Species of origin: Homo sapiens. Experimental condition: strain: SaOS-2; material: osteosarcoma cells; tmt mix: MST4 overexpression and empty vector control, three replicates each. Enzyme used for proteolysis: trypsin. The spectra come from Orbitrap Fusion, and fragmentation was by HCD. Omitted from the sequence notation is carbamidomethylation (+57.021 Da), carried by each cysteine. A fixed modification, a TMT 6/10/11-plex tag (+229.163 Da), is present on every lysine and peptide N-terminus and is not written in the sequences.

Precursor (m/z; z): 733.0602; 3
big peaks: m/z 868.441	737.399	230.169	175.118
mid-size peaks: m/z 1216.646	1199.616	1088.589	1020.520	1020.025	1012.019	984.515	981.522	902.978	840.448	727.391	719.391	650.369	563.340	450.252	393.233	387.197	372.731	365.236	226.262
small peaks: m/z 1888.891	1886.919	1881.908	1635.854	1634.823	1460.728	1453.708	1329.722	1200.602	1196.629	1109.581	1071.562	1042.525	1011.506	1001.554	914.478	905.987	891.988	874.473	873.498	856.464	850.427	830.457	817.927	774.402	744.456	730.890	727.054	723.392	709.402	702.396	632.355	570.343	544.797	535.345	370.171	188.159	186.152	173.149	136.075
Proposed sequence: YGISSMIQSQEKPDR (prob. 0.99)
Mass error: -1.2 ppm; Cleavages seen: 13 of 14; Source protein: Aspartate--tRNA ligase, cytoplasmic (DARS1, P14868)
Explained peaks: 175.118 (y1), 387.197 (y3), 744.456 (y4), 372.731 (y4^2+), 873.498 (y5), 1001.554 (y6), 1088.589 (y7), 544.797 (y7^2+), 1216.646 (y8), 1329.722 (y9), 730.890 (y10^2+), 774.402 (y11^2+), 1634.823 (y12), 817.927 (y12^2+), 874.473 (y13^2+), 902.978 (y14^2+), 393.233 (b1), 450.252 (b2), 563.340 (b3), 650.369 (b4), 737.399 (b5), 868.441 (b6), 981.522 (b7), 1109.581 (b8), 1196.629 (b9), 1453.708 (b11), 905.987 (b12^2+), 1012.019 (b14^2+), 370.171 (y3-NH3), 856.464 (y5-NH3), 984.515 (y6-NH3), 1071.562 (y7-NH3), 1199.616 (y8-NH3), 632.355 (b4-H2O), 719.391 (b5-H2O), 850.427 (b6-H2O), 365.236 (a1), 535.345 (a3), 709.402 (a5), 840.448 (a6), 727.054 (prec-H2O^3+), 727.391 (prec-NH3^3+), 570.343 (KPD internal), 702.396 (SQEK internal), 136.075 (imm. Y), 230.169 (whole tag)